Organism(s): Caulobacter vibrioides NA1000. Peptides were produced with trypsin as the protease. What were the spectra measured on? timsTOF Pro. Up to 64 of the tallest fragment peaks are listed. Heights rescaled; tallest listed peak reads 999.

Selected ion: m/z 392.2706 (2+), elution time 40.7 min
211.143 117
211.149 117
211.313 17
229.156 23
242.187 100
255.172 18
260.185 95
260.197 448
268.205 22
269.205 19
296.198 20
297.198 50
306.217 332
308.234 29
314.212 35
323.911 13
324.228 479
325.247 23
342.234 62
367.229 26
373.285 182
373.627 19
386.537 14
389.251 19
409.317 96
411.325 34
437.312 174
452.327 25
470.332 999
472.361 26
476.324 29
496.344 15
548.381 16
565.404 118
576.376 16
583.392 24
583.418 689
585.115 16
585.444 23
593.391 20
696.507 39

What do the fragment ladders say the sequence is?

Precursor at m/z 392.2706 and 2+, hence neutral mass 782.527 Da.

For the y series, read from the C-terminus and start from water plus a proton (19.018):
y2 260.197: +241.179 = a gap consistent with K + L/I
y3 373.285: +113.088 = L/I
y4 470.332: +97.047 = P
y5 583.418: +113.086 = L/I
y6 696.507: +113.089 = L/I
Subtract the last y ion from the whole peptide (MH+): 87.03 = S

Combined: SLLPL{241.179}. These steps give only the mass of each gap. Each L may be isoleucine.

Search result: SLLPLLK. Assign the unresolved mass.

LK weighs 241.179, for the gap of 241.179.
Peptide mass: 782.527 Da (calculated).

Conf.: 99%
Peak annotations:
internal LP 211.143
y2-H2O 242.187
y2 260.197
b3-H2O 296.198
b3 314.212
internal LLP 324.228
y3 373.285
internal LLPL 437.312
y4-H2O 452.327
y4 470.332
y5 583.418
y6 696.507